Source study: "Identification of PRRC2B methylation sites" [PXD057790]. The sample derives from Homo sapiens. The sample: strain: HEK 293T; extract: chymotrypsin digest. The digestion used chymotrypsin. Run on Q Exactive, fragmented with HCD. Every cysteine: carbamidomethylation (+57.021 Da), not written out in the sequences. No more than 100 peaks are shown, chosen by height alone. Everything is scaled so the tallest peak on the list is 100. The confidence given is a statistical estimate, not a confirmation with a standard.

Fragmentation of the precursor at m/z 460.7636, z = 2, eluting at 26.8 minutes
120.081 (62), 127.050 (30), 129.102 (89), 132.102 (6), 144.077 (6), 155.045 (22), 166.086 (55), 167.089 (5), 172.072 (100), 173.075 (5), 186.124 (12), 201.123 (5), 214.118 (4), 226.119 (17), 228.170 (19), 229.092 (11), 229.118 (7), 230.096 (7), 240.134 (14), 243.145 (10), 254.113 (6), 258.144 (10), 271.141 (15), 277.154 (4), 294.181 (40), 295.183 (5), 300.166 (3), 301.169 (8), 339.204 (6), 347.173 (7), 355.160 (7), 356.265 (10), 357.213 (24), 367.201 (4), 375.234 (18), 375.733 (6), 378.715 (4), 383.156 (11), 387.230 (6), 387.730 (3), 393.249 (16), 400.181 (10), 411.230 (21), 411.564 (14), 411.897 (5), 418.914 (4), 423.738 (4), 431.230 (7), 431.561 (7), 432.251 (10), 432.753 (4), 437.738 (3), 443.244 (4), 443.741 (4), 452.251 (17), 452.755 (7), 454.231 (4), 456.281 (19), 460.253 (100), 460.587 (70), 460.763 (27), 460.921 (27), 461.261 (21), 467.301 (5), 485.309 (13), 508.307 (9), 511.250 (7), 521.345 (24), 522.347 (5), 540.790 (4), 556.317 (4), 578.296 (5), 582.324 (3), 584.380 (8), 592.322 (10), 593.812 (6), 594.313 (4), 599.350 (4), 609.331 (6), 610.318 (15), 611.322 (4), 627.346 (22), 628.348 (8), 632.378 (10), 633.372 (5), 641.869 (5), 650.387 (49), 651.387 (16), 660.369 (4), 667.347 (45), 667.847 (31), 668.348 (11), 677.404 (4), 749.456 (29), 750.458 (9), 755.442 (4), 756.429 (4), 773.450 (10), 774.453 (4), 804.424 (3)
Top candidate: GNVEKVKF
Confidence: secure
Chemical formula: C42H69N11O12
Calculated monoisotopic mass: 919.5127 Da
Error: -0.1 ppm
Source protein: Heterogeneous nuclear ribonucleoprotein L (HNRNPL, P14866)
Residues: 407-414
Observed mass: 919.513 Da
Residues the ladder does not order: none
Assignments:
b2	172.07
imm F	120.08
y1	166.09
y5	650.39
y2	294.18
y6	749.46
parent^2+	460.76
VEK internal	357.21
y4	521.35
b6	627.35
b2-NH3	155.05
parent^2+ isotope	461.26
KV internal	228.17
VEKV internal	456.28
y6^2+	375.23
parent-NH3^2+	452.25
y5 isotope	651.39
y3	393.25
b3	271.14
b6-NH3	610.32
EK-H2O internal	240.13
EKVK internal	485.31
NV-CO internal	186.12
b4-NH3	383.16
b4	400.18
KVK internal	356.27
a3	243.15
EK internal	258.14
y5-H2O	632.38
y7^2+	432.25
y6 isotope	750.46
b6 isotope	628.35
VE internal	229.12
b5-NH3	511.25
parent-NH3^2+ isotope	452.76
b3-NH3	254.11
y6^2+ isotope	375.73
b6-H2O	609.33
a2	144.08
VEK-H2O internal	339.20
y4 isotope	522.35
VE-CO internal	201.12
b2 isotope	173.08
y1 isotope	167.09
y2 isotope	295.18
y2-NH3	277.15
y7-NH3^2+	423.74
a6	599.35
NV internal	214.12
y7^2+ isotope	432.75
b7	755.44
b6-NH3 isotope	611.32